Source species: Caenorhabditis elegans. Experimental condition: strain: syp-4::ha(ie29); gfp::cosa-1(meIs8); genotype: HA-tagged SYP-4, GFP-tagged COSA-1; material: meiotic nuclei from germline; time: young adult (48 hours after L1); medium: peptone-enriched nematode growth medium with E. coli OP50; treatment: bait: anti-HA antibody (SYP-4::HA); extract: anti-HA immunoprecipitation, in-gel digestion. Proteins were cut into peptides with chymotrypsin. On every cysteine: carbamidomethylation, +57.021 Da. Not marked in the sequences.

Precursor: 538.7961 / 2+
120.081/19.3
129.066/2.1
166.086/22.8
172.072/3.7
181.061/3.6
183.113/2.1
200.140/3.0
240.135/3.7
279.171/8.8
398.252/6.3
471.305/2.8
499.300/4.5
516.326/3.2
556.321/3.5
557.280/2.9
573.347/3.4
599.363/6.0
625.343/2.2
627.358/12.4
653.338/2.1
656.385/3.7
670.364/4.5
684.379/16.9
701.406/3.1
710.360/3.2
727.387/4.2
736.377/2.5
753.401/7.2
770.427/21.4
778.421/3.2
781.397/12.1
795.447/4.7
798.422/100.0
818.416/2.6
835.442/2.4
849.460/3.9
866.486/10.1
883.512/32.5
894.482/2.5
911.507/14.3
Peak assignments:
* 166.086 = y1 +F
* 279.171 = y2 +L
* 835.442 = y7
* 129.066 = b2 +AG
* 398.252 = b4 +IR
* 499.300 = b5 +T
* 627.358 = b6 +Q
* 684.379 = b7 +G
* 798.422 = b8 +N
* 911.507 = b9 +L
* 818.416 = y7-NH3
* 781.397 = b8-NH3
* 894.482 = b9-NH3
* 471.305 = a5
* 599.363 = a6
* 656.385 = a7
* 770.427 = a8
* 883.512 = a9
* 172.072 = int. GN
* 120.081 = imm. F
ID: AGIRTQGNLF (firm)
Modified residues: none
Elemental formula: C47H77N15O14
Calculated mass: 1075.5774 Da
Mass error: +0.2 ppm
Bonds covered: 8 of 9
Protein match: Protein disulfide-isomerase (pdi-3, G5ED07)
Position in protein: 236-245
Taxon: Caenorhabditis elegans
Neutral mass: 1075.578 Da
Residues the ladder does not order: A1-G2